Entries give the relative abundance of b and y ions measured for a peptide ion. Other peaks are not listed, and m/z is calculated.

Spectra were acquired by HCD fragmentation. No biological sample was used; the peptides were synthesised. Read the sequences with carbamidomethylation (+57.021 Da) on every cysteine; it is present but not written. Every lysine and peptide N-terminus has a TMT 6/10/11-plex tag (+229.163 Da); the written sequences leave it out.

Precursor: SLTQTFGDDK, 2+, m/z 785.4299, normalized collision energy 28
317.202	519	b1
376.276	999	y1
430.286	390	b2
491.303	609	y2
531.334	350	b3
606.330	80	y3
659.393	340	b4
663.351	320	y4
760.440	270	b5
810.419	290	y5
907.509	120	b6
911.467	290	y6
964.530	60	b7
1039.526	120	y7
1079.557	290	b8
1140.573	210	y8
1194.584	300	b9
1253.657	80	y9

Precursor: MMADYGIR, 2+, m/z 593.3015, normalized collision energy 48
175.119	969	y1
288.203	70	y2
345.224	80	y3
361.211	579	b1
492.251	430	b2
508.288	999	y4
563.288	210	b3
623.315	30	y5
678.315	989	b4
694.352	30	y6
825.392	50	y7
841.379	80	b5
898.400	80	b6

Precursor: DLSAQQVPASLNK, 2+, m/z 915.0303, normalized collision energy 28
345.197	111	b1
376.276	111	y1
458.281	111	b2
490.319	111	y2
545.313	111	b3
616.350	111	b4
690.435	55	y4
744.409	166	b5
858.525	999	y6
872.468	333	b6
957.593	111	y7
971.536	555	b7
1085.652	55	y8

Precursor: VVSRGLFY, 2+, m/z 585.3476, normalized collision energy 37
182.081	615	y1
329.150	512	y2
329.239	538	b1
336.224	410	b4^2
364.734	307	b5^2
421.276	230	b6^2
428.307	384	b2
494.811	461	b7^2
515.339	230	b3
742.388	230	y6
841.457	999	y7

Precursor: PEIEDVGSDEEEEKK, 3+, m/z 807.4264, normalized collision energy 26
367.270	250	y2^2
376.276	140	y1
431.792	210	y3^2
456.266	200	b2
496.313	230	y4^2
560.834	210	y5^2
569.350	110	b3
625.356	599	y6^2
682.869	50	y7^2
698.392	70	b4
726.385	60	y8^2
733.534	30	y2
754.896	170	y9^2
804.430	999	y10^2
813.419	599	b5
861.944	110	y11^2
912.488	100	b6
926.465	120	y12^2
969.509	30	b7
983.007	150	y13^2
1023.002	40	b14^2
1171.568	130	b9

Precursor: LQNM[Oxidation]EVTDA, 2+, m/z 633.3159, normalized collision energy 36
205.082	260	y2
306.130	150	y3
343.254	160	b1
471.313	390	b2
585.356	789	b3
732.391	310	b4
861.434	999	b5
960.502	180	b6
1061.550	30	b7

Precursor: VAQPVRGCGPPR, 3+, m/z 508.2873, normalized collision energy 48
175.119	609	y1
272.172	100	y2
329.239	509	b1
369.224	140	y3
400.276	719	b2
426.246	240	y4
440.782	70	b6^2
469.293	80	b7^2
498.264	80	y9^2
528.334	999	b3
549.308	220	b8^2
577.819	390	b9^2
586.277	60	y5
597.812	110	y11^2
643.298	350	y6
724.456	50	b5

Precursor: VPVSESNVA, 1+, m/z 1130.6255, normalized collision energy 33
329.239	999	b1
426.291	80	b2
525.360	220	b3
606.273	10	y6
612.392	100	b4
741.434	150	b5
802.394	170	y8
828.466	80	b6
942.509	200	b7
1041.578	100	b8

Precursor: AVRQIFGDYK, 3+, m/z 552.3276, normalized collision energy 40
278.692	190	b3^2
301.207	150	b1
342.721	120	b4^2
376.276	220	y1
399.263	60	b5^2
400.276	170	b2
472.798	50	b6^2
501.308	50	b7^2
539.339	999	y2
556.377	140	b3
558.822	789	b8^2
654.366	90	y3
677.888	40	y9^2
684.435	30	b4
711.387	340	y4
858.456	250	y5
971.540	30	y6
1099.599	60	y7
1116.636	130	b8

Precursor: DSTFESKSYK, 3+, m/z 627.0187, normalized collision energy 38
345.197	40	b1
376.276	30	y1
432.229	10	b2
533.277	20	b3
535.834	40	y5^2
539.339	10	y2
600.355	10	y6^2
626.371	60	y3
627.343	999	b7^2
670.859	10	b8^2
673.890	20	y7^2
724.414	10	y8^2
767.930	50	y9^2
809.388	20	b5